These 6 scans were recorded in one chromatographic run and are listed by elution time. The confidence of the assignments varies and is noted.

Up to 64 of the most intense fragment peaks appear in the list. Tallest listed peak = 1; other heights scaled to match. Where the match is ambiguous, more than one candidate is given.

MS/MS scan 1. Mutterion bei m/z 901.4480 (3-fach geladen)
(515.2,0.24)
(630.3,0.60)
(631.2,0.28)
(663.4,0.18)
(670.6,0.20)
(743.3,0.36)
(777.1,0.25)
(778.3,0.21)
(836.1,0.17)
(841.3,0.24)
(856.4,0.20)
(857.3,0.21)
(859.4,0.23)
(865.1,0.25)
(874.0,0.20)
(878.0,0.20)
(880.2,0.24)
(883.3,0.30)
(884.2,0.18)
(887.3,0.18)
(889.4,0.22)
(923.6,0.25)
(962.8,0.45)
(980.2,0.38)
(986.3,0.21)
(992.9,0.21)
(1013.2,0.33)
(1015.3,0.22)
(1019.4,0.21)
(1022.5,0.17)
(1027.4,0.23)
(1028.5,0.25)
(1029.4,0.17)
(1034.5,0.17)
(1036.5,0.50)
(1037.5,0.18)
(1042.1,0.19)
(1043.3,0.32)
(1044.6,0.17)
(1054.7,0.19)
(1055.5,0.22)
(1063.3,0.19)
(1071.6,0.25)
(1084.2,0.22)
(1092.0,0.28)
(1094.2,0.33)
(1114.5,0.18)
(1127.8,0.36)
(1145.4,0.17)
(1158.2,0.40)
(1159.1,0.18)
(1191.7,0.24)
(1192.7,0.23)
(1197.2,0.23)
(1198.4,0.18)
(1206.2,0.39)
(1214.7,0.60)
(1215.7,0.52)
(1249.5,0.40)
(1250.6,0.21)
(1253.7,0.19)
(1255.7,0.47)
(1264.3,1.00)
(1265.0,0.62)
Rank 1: LEDKDDLDVTELSN(deam)EQLLDQLVR at M+1 (65%) or LEDKDDLDVTELSNEQ(deam)LLDQLVR at M+1 (10%) or LEDKDDLDVTELSN(deam)EQ(deam)LLDQLVR (5%)
The 1 Da shift has two readings: isotope or deamidation.
Peak identities for the first candidate: [(1264.3, "b22²⁺"), (630.3, "y5"), (1214.7, "b21²⁺"), (1036.5, "b18²⁺"), (1158.2, "b20²⁺"), (980.2, "b17²⁺"), (743.3, "y6"), (1094.2, "b19²⁺"), (1043.3, "b9"), (631.2, "y5 isotope"), (923.6, "b16²⁺"), (515.2, "y4"), (859.4, "b15²⁺"), (856.4, "y7")]

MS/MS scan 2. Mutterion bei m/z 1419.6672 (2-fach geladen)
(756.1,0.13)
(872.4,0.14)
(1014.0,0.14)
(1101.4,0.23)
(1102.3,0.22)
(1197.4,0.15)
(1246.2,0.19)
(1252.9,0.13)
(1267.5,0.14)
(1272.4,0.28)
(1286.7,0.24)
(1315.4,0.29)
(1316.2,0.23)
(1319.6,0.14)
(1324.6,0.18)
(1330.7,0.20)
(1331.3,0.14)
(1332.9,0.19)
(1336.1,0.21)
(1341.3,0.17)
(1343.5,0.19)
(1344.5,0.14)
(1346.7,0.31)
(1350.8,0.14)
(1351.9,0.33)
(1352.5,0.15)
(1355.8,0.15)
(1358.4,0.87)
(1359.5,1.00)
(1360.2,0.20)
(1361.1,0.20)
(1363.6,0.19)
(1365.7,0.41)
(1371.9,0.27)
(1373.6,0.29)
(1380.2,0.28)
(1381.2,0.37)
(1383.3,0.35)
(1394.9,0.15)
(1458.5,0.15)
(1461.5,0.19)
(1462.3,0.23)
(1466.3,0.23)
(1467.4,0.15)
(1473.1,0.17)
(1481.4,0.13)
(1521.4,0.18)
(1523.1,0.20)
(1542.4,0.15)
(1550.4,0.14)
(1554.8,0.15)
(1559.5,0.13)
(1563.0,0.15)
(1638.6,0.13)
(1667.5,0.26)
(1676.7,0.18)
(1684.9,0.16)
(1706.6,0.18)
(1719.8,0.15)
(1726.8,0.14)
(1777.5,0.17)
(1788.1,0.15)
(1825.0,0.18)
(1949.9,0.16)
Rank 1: unknown

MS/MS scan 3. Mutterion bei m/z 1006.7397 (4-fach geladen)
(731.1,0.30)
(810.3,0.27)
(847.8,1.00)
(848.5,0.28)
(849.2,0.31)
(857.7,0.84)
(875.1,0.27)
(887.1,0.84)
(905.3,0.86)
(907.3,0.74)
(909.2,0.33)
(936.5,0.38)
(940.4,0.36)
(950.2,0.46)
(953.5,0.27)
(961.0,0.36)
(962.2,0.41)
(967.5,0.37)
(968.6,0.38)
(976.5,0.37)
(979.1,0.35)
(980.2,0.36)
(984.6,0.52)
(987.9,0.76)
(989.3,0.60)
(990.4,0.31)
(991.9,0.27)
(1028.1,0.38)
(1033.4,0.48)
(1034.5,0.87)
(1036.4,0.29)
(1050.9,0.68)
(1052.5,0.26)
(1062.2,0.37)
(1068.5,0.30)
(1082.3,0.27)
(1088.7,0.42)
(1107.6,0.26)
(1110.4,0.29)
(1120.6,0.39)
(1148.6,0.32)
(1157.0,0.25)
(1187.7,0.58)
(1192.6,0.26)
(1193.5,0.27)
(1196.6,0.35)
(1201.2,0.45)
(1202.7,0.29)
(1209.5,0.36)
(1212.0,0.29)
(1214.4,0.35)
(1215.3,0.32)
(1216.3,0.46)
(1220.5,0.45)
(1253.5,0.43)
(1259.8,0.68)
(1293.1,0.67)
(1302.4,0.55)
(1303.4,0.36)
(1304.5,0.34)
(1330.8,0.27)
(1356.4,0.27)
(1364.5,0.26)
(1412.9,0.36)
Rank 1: none found

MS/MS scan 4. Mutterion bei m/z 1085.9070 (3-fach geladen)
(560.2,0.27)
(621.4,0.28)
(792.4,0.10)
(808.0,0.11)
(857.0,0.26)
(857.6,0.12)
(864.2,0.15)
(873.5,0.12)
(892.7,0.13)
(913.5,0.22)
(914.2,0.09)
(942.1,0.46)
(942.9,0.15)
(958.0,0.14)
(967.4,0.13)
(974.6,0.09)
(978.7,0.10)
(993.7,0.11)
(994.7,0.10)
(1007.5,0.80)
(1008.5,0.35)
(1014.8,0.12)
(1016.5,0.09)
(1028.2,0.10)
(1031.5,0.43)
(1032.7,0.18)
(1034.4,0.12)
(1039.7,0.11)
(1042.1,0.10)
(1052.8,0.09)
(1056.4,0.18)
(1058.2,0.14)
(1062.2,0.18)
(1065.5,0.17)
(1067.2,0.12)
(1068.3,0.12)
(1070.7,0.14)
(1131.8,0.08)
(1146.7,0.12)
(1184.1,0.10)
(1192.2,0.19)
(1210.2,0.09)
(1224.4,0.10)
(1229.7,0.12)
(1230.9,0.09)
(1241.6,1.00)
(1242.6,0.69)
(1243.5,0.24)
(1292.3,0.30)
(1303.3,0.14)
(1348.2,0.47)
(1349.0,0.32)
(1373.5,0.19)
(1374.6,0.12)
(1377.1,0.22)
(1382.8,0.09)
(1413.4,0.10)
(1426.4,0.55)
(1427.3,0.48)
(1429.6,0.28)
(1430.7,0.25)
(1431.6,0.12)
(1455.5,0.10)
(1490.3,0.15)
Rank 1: VDPQLVDGHLSYFLGAIGMPGLTSLIGVQEK at M+1 (90%)
Calculated mass: 3253.7057 Da; Backbone bonds with an ion: 11 of 30
Peak identities: [(1241.6, "y12"), (1007.5, "b19²⁺"), (1242.6, "y12 isotope"), (1426.4, "b28²⁺"), (1348.2, "b26²⁺"), (942.1, "b18²⁺"), (621.4, "y12²⁺"), (1429.6, "y14"), (560.2, "y5"), (857.0, "b16²⁺"), (1430.7, "y14 isotope"), (913.5, "b17²⁺"), (1377.1, "b27²⁺"), (1056.4, "b10-H2O or b20²⁺"), (1490.3, "b29²⁺"), (892.7, "y18²⁺"), (873.5, "y8"), (974.6, "y9")]

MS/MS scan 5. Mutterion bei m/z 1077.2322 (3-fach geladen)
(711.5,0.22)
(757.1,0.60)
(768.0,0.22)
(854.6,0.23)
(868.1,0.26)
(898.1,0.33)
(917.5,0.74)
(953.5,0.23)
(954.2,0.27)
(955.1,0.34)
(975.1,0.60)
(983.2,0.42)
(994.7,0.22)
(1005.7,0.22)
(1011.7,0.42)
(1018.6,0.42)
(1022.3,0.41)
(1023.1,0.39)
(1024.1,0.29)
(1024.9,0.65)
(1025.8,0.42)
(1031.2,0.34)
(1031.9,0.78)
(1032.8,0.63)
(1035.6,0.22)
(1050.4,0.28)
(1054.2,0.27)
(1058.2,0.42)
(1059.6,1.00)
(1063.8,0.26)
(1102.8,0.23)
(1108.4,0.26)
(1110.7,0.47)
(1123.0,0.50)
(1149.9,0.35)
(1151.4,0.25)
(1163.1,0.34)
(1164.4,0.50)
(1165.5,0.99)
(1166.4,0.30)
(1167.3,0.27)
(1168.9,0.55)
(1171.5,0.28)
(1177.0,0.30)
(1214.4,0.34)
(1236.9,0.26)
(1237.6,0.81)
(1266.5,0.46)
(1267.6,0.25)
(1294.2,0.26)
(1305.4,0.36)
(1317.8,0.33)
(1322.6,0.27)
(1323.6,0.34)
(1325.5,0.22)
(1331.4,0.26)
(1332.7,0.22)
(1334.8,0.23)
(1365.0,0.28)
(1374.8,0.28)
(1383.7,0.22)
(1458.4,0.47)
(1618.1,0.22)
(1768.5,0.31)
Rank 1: WGSNELPAEEGKTLLELVIEQFEDLLVR at M+2 (15%) or TNQRGAEILADTFKDYAVSTVPVADGLHLK (15%) or WGSN(deam)ELPAEEGKTLLELVIEQFEDLLVR at M+1 (5%)
Peak identities for the first candidate: [(757.1, "b14²⁺"), (1123.0, "y19²⁺"), (1058.2, "y18²⁺"), (1365.0, "b24²⁺")]

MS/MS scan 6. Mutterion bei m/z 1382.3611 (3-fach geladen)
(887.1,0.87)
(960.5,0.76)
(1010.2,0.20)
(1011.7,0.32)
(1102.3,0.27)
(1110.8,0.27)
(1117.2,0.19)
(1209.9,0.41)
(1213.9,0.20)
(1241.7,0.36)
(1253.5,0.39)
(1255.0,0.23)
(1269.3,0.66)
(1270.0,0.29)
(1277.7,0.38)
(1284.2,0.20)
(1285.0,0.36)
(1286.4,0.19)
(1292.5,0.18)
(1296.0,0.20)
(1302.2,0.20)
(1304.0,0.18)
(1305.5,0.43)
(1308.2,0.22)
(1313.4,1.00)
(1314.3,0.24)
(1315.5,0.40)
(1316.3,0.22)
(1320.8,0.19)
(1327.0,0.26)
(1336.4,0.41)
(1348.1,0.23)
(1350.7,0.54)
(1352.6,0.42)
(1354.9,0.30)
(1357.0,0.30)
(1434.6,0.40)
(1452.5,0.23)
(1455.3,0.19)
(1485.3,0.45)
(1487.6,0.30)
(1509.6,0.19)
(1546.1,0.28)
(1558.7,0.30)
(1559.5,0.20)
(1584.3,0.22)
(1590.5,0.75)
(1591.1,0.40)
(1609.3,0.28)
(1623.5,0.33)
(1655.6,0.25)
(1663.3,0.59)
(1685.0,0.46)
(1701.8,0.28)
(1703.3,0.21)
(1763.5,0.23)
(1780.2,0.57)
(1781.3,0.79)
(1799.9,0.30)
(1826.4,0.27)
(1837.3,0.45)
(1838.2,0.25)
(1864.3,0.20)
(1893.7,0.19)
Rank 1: NPFLITDEVVDYISGGGFSN(deam)VFPRPPYQEEAVAQFLK (50%) or NPFLITDEVVDYISGGGFSNVFPRPPYQEEAVAQFLK at M+1 (30%) or NPFLITDEVVDYISGGGFSNVFPRPPYQEEAVAQ(deam)FLK (5%)
Peak identities for the first candidate: [(1313.4, "y24²⁺ or b24²⁺"), (887.1, "y15²⁺"), (1781.3, "y32²⁺"), (960.5, "y16²⁺"), (1837.3, "y33²⁺"), (1241.7, "y22²⁺"), (1558.7, "y28²⁺"), (1270.0, "y23²⁺"), (1102.3, "y19-H2O²⁺"), (1010.2, "y17²⁺"), (1509.6, "y27²⁺")]

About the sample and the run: The proteins had been digested by trypsin. Tandem mass spectra were obtained by CID. Fragments were measured at unit resolution, so match them within 0.5 m/z.